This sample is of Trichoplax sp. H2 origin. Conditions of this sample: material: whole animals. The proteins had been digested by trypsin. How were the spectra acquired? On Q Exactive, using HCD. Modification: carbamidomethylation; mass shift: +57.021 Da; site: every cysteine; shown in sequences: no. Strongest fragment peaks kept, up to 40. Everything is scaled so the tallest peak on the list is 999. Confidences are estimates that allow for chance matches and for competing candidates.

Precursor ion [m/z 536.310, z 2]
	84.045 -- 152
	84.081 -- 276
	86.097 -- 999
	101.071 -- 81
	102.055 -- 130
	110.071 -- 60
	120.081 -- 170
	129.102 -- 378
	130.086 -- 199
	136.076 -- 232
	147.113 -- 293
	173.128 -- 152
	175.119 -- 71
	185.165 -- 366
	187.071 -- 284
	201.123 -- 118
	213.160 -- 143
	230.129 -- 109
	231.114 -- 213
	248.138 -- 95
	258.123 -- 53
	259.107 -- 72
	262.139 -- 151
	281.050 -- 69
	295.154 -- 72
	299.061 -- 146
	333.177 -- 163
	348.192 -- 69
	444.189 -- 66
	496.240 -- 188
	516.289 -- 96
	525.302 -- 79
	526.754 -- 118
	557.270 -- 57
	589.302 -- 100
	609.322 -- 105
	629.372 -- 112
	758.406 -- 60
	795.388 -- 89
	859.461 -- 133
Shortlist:
1) LVTEIVQNR	very high, 99%
Share of listed intensity explained: 35%; Bonds covered: 4 of 8; Neutral mass: 1070.605 Da; Residues the ladder does not order: L1-V2, T3-E4, V6-N8
Fragment ions: y1 = 175.119, y4 = 516.289, y5 = 629.372, y7 = 859.461, b2 = 213.160, a2 = 185.165, imm E-H2O = 84.045, imm L/I = 86.097, imm Q = 101.071, imm E = 102.055